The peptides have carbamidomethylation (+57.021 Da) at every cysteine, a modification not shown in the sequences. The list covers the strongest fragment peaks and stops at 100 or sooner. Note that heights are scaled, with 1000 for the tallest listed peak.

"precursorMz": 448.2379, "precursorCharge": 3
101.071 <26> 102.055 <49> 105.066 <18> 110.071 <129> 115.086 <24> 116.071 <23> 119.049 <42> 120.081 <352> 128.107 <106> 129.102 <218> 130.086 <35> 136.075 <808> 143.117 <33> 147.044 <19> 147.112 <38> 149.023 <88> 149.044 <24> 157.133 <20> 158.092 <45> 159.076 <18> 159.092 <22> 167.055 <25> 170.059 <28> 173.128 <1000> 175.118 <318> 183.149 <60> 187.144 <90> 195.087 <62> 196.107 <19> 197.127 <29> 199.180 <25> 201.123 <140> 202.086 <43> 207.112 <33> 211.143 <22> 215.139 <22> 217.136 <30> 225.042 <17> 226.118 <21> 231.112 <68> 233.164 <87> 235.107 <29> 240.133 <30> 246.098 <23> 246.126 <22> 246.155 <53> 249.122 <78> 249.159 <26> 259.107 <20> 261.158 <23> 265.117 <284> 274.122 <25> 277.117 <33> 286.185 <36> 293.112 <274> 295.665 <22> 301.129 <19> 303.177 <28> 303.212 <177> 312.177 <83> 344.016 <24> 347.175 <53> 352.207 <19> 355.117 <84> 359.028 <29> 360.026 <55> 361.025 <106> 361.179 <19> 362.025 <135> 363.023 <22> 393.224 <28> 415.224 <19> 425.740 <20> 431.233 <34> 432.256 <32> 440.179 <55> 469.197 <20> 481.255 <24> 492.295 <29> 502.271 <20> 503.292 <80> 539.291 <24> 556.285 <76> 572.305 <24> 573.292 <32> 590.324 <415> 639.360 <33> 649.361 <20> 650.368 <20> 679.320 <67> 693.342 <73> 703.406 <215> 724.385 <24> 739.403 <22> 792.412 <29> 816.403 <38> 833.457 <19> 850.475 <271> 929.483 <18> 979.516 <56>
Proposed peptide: SIYEFLSAEKR
Match probability: 0.99
Chemical formula: C61H95N15O19
Mass error: -0.7 ppm
Share of listed intensity explained: 63%
Protein: Sacsin (SACS, Q9NZJ4)
Position in protein: 3775-3785
Measured neutral mass: 1341.692 Da
What each peak is: 173.128 is a2, 136.075 is Y immonium, 590.324 is y5, 120.081 is F immonium, 175.118 is y1, 265.117 is YE-CO internal, 293.112 is YE internal, 850.475 is y7, 703.406 is y6, 303.212 is y2, 201.123 is b2, 233.164 is FL-CO internal, 503.292 is y4, 249.122 is EF-CO internal, 979.516 is y8, 440.179 is YEF internal, 102.055 is E immonium, 158.092 is y1-NH3, 286.185 is y2-NH3, 277.117 is EF internal, 432.256 is y3, 573.292 is y5-NH3, 481.255 is y8-H2O++, 261.158 is FL internal, 295.665 is y5++, 259.107 is EF-H2O internal, 425.740 is y7++, 415.224 is y3-NH3, 352.207 is y6++, 159.076 is SA internal

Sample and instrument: Taxonomy: Homo sapiens. Experimental condition: strain: HUVEC (primary human umbilical vein endothelial cells); material: endothelial cells; treatment: interleukin 1-beta; extract: nuclear protein fraction; method: label-free DDA, Q Exactive. The protease here was trypsin. Acquired with HCD fragmentation.